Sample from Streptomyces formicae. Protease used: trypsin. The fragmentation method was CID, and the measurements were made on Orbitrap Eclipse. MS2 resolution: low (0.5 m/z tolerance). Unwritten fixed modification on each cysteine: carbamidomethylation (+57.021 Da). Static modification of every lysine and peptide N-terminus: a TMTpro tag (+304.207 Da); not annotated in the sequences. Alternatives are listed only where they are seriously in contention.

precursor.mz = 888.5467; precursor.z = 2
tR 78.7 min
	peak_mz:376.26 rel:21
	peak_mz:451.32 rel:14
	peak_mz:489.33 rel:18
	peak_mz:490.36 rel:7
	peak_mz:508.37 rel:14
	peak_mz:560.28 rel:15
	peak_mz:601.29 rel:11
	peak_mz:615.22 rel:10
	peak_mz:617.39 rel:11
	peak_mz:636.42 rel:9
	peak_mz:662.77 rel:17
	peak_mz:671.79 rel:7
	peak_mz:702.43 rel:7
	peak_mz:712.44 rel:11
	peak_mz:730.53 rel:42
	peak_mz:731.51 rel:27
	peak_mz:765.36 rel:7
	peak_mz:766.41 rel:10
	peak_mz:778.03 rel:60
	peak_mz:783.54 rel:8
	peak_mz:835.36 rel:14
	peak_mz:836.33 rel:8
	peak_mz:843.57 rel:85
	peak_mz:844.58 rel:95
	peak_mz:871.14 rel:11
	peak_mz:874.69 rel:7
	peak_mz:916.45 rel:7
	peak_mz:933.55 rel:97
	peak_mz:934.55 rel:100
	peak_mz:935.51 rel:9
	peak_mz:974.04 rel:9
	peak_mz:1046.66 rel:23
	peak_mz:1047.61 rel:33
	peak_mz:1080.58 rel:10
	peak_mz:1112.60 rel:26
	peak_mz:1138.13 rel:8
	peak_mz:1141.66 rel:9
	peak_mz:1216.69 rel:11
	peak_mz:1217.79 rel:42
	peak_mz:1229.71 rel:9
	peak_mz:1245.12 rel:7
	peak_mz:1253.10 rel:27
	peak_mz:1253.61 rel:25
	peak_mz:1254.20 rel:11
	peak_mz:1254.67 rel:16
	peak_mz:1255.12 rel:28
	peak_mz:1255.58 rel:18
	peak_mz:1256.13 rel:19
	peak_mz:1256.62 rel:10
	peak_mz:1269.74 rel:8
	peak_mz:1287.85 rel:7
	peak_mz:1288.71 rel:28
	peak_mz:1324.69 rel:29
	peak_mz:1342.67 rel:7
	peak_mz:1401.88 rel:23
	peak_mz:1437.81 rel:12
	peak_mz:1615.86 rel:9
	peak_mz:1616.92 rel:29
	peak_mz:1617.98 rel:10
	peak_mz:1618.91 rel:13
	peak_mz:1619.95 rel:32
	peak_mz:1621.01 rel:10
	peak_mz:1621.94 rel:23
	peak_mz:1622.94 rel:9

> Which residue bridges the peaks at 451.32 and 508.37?
That is a gap of 57.05, so it matches glycine (G) (residue mass 57.02).

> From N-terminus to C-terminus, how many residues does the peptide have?
It contains 12 residues.

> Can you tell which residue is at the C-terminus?
K (lysine).

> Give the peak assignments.
b1 at 376.26, y1 at 451.32, b2 at 489.33, y2 at 508.37, b3 at 560.28, b4 at 617.39, y3 at 636.42, a5 at 702.43, b5-H2O at 712.44, b5 at 730.53, y4 at 765.36, b6 at 843.57, y6-NH3 at 916.45, y6 at 933.55, y7 at 1046.66, y8-H2O at 1141.66, y9 at 1216.69, y10-H2O at 1269.74, y10 at 1287.85

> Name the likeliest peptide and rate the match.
{"AIAGLLPAEQGK": "99%"}

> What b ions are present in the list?
b1, b2, b3, b4, b5 and b6.

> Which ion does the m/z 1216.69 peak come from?
mz=1216.69; ion=y9; description=the last 9 residues (GLLPAEQGK), charge 1+

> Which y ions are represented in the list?
y1, y2, y3, y4, y6, y7, y9 and y10.

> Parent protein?
Teichoic acid export ATP-binding protein TagH (KY5_7132, A0A291QK03), residues 96 to 107.